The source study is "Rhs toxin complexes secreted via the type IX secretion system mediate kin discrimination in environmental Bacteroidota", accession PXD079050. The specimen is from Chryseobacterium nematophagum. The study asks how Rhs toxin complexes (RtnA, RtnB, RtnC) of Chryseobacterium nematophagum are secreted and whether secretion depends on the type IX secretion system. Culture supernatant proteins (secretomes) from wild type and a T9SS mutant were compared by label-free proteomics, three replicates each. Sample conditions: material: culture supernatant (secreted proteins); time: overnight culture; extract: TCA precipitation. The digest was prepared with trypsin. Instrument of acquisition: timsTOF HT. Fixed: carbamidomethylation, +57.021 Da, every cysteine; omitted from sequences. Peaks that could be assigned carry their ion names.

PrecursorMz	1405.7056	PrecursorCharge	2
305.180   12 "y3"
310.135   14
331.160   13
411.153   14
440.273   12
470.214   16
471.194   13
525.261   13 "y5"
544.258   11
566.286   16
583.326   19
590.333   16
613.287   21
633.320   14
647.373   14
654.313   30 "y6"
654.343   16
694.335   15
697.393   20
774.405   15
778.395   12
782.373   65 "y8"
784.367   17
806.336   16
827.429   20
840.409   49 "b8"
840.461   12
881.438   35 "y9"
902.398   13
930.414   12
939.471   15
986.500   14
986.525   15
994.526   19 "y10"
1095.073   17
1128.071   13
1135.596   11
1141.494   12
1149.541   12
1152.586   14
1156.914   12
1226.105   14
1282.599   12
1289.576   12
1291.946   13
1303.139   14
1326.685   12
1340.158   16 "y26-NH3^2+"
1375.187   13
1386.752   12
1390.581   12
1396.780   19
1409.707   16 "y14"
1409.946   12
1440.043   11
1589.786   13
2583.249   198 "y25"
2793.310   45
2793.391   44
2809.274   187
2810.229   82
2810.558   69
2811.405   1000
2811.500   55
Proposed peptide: NLPLADTDPLTYSGMLNLVGAEGYTGK (90%)
PTMs: none
Molecular formula: C124H196N30O42S
Monoisotopic mass: 2809.3844 Da
Precursor mass error: +4.4 ppm
Share of listed intensity explained: 17%
Cleavages seen: 9 of 26
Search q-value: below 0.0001
From protein: N5-carboxyaminoimidazole ribonucleotide synthase (purK, A0A3M7LAE3)
Organism: Chryseobacterium nematophagum